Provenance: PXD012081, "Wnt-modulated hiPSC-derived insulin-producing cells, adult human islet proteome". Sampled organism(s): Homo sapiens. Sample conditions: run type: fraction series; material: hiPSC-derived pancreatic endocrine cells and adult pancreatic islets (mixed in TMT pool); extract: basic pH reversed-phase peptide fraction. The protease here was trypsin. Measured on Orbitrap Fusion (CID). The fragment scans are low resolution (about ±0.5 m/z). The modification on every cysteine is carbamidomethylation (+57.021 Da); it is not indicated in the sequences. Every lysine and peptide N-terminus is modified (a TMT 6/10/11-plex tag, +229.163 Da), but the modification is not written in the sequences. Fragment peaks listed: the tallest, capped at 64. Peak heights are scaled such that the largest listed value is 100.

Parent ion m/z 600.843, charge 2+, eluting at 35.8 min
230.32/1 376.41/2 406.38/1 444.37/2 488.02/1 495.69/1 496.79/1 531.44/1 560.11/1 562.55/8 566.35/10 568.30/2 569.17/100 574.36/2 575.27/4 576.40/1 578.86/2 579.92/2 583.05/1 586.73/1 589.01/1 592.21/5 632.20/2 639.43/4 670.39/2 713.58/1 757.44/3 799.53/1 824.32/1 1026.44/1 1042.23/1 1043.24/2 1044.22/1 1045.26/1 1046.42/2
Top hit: TIPEEQVR
Est. probability: 0.90
PTMs: only the fixed ones; Cleavages seen: 2 of 7; Protein match: FH2 domain-containing protein 1 (FHDC1, Q9C0D6); Residues: 104-111; Taxon: Homo sapiens; Precursor neutral mass: 1199.671 Da
Matched peaks: 757.44 y6, 799.53 b5